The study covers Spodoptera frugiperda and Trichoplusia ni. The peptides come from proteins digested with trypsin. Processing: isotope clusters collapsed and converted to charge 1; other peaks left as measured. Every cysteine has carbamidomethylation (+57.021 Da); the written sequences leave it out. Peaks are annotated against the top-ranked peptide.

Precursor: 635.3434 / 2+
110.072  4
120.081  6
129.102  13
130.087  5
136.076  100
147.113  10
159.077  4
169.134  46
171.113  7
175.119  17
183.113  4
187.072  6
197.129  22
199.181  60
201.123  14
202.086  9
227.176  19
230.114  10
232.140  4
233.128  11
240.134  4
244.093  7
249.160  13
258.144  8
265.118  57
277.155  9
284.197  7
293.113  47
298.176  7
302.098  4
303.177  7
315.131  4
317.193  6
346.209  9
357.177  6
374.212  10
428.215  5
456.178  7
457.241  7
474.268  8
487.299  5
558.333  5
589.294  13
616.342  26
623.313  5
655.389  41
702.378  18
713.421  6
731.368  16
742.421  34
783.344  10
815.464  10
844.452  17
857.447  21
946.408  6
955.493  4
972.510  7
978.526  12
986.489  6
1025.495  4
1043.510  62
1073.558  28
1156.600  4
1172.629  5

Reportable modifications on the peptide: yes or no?
No, none.

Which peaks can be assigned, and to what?
175.119 y1
317.193 y3
616.342 y6
731.368 y7
844.452 y8
972.510 y9
1073.558 y10
1172.629 y11
197.129 b2
298.176 b3
169.134 a2
357.177 QLD internal

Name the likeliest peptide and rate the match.
1) PVTQLDGLEAAR - 99%

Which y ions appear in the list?
y1, y3, y6, y7, y8, y9, y10 and y11.

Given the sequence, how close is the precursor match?
Calc. m/z 635.3435, error -0.2 ppm.

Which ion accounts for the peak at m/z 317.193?
The ion at m/z 317.193 is y3, corresponding to the last 3 residues (AAR), charge 1+.